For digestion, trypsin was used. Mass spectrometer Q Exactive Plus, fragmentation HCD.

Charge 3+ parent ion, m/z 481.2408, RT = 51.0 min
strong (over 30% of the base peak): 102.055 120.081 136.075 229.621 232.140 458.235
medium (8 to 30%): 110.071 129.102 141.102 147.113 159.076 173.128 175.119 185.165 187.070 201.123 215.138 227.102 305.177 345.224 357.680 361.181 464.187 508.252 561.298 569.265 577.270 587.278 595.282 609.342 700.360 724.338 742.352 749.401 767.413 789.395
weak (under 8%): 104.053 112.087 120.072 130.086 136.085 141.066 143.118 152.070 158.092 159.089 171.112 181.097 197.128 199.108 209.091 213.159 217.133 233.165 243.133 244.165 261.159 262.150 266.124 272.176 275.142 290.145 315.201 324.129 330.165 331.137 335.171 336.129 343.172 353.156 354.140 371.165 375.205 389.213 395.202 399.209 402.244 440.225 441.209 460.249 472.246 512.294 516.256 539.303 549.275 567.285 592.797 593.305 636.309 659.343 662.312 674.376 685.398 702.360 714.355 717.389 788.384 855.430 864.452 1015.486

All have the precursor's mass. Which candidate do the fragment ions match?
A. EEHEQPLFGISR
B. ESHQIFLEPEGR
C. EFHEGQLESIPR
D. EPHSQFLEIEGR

ESHQIFLEPEGR, candidate B. Series b and y, matched ions: 2 for A, 12 for B, 2 for C and 5 for D.

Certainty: 0.99
Fragment annotation:
458.235	y4
120.081	F immonium
229.621	y4++
232.140	y2
102.055	a1
175.119	y1
742.352	b6
595.282	b5
587.278	y5
110.071	H immonium
361.181	y3
700.360	y6
569.265	y5-H2O
464.187	b4-H2O
227.102	internal EP
577.270	b5-H2O
724.338	b6-H2O
215.138	internal LE-CO
855.430	b7
441.209	y4-NH3
199.108	internal EP-CO
233.165	internal IF-CO
181.097	y3++
243.133	internal LE
354.140	b3
266.124	internal HQ
440.225	y4-H2O
336.129	b3-H2O
353.156	internal SHQ
209.091	internal EP-H2O
112.087	R-NH3 immonium
343.172	y3-H2O
567.285	a5
158.092	y1-NH3
261.159	internal IF
472.246	y8-NH3++
714.355	a6
Probable co-eluting peptide: DADAHLGSM[Oxidation]EIGTPLHSR, 4+, precursor 481.48. Ions: b2 187.070, y2 262.150, y3 399.209, y4 512.294, y5 609.342, y7 767.413